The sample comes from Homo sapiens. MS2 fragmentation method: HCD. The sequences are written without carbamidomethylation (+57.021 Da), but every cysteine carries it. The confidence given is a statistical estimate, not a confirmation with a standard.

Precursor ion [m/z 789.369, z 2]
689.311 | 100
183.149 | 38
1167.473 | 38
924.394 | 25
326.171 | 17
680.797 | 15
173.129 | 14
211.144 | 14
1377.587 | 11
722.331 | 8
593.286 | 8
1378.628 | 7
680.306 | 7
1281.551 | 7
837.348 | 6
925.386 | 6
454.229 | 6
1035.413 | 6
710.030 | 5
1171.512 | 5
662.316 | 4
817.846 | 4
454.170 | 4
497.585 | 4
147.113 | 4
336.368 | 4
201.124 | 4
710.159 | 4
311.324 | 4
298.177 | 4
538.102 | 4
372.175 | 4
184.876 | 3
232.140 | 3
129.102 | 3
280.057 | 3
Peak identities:
129.102	y1-H2O
147.113	y1
173.129	a2
183.149	int LP-CO
201.124	b2
211.144	int LP
298.177	b3
326.171	int PLD
454.229	int PLDQ
593.286	y6
680.306	y13-H2O^2
680.797	y13-NH3^2
689.311	y13^2
722.331	y7
837.348	y8
924.394	y9
1035.413	y10-NH3
1167.473	y11
1377.587	y13
Best candidate: SLPLDQSDEGSSSQK, confident
PTMs: none
Molecular formula: C63H104N18O29
Monoisotopic mass: 1576.7217 Da
Share of listed intensity explained: 81%
Residues the ladder does not order: S1-L2, D5-Q6, G10-Q14